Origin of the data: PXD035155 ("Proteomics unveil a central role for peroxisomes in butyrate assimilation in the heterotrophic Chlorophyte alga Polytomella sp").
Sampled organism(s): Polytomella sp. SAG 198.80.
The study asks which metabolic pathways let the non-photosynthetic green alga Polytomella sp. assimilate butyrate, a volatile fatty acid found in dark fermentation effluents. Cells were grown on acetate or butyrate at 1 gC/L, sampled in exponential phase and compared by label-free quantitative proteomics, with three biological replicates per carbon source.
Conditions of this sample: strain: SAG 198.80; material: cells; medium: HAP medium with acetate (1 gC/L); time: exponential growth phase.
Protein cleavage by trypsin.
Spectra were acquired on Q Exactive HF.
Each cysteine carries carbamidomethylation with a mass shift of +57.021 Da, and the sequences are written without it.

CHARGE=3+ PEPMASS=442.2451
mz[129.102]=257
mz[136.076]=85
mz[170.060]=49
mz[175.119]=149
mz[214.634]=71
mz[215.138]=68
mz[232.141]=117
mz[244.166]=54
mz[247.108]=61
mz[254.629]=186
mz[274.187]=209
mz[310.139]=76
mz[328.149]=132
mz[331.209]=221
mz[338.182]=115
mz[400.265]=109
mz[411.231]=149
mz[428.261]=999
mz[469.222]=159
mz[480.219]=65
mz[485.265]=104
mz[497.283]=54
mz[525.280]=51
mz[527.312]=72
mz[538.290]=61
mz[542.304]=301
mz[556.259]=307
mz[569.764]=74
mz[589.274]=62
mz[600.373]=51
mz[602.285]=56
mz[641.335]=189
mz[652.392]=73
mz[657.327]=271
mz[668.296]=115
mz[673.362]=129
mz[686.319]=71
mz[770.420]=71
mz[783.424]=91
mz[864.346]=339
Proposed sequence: KVPTELDNPVGR (99%)
Chemical formula: C57H97N17O19; Calculated mass: 1323.7147 Da; Mass error: -0.9 ppm; Share of listed intensity explained: 52%; Backbone bonds with an ion: 7 of 11; Measured neutral mass: 1323.713 Da; Order not shown by the fragments: K1-E5
Annotated peaks: {"175.119": "y1+", "214.634": "y4++", "232.141": "y2+", "310.139": "int. PTE-H2O", "328.149": "int. PTE", "331.209": "y3+", "411.231": "y4-NH3+", "428.261": "y4+", "525.280": "y5-NH3+", "538.290": "b5-NH3+", "542.304": "y5+", "556.259": "int. PTELD", "657.327": "y6+", "770.420": "y7+", "783.424": "b7+"}